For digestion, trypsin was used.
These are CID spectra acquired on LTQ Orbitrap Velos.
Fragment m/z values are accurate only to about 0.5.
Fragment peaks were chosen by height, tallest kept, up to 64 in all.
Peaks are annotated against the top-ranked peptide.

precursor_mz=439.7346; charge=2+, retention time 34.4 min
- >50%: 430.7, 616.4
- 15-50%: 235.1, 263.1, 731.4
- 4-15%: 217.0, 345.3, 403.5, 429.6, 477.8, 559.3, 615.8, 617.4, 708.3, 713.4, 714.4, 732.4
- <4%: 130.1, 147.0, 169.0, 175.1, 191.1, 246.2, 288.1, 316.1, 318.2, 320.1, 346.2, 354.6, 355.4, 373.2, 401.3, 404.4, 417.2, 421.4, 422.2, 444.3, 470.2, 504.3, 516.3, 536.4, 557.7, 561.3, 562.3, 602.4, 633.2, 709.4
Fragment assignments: y1 +K (147.0) | y2 +V (246.2) | y3 +V (345.3) | y4 +V (444.3) | y5 +D (559.3) | y6 +G (616.4) | y7 +D (731.4) | b2 +FD (263.1) | b6 (633.2) | b7 +V (732.4) | y7-H2O (713.4) | b4-H2O (417.2) | a2 (235.1) | p-H2O++ (430.7) | y6 isotope (617.4)
Peptide matches:
1. FDGDVVVK, 99%
Explained intensity: 70% | Bond coverage: 7 of 7 | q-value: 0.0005 | Stretches of unproven order: none